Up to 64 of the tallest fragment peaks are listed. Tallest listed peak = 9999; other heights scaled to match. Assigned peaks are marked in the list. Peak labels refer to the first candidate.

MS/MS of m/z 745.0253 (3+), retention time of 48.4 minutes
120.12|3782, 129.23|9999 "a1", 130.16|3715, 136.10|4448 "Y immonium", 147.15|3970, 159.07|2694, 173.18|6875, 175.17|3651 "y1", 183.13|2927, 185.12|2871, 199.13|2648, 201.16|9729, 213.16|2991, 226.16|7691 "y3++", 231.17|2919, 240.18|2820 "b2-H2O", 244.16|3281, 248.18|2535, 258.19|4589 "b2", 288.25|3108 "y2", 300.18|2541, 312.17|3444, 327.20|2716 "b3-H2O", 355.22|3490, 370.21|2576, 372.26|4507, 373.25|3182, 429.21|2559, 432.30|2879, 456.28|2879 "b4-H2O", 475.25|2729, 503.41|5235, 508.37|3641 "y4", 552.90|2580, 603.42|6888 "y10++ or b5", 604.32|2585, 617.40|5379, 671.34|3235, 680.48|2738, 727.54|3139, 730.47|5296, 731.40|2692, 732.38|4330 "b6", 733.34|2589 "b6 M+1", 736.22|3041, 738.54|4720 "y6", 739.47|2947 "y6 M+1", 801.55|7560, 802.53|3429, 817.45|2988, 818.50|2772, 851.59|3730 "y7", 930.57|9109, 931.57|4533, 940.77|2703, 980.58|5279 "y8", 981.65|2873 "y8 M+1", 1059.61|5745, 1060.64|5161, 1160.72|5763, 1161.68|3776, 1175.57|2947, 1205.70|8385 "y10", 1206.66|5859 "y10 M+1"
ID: (cam)-VTSEEEPQAPQEITEGYIR (favoured)
Neutral mass: 2232.054 Da

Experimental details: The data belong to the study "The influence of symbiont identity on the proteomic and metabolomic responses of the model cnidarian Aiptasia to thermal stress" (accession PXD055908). The sample comes from Exaiptasia diaphana. Recorded for this sample: material: host tissue fraction (symbionts removed). Peptides were generated by digestion with trypsin. Instrument: Orbitrap Fusion Lumos (fragmentation by HCD). Fragments were measured at unit resolution, so match them within 0.5 m/z.